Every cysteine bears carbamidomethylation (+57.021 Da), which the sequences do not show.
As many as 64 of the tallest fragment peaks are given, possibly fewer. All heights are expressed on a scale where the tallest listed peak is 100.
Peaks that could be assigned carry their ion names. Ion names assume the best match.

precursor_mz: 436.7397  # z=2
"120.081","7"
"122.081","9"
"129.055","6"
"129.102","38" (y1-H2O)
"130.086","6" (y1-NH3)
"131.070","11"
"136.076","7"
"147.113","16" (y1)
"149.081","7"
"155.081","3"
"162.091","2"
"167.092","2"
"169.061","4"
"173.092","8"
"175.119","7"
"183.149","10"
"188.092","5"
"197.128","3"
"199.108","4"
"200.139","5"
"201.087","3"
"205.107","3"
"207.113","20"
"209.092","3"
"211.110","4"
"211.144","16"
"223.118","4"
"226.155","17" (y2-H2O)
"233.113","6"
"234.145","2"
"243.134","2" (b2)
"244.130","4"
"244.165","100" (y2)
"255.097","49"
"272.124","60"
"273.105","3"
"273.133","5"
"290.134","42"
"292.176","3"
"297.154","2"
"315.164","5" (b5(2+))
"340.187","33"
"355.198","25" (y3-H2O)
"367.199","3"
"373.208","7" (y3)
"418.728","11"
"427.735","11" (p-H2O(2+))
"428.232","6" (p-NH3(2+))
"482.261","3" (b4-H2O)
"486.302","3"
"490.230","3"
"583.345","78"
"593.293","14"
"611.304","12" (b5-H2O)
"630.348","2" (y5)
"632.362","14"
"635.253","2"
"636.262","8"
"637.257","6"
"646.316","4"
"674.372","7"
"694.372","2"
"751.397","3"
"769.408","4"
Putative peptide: EIKEEPK (leaning)
Measured neutral mass: 871.465 Da

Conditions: Species: Mus musculus. Sample details: material: testis lysate; time: 17-18 days postpartum; treatment: anti-DICER immunoprecipitation; extract: immunoprecipitate, on-bead trypsin digest. Digestion was done with trypsin. Acquired on Q Exactive HF-X with HCD.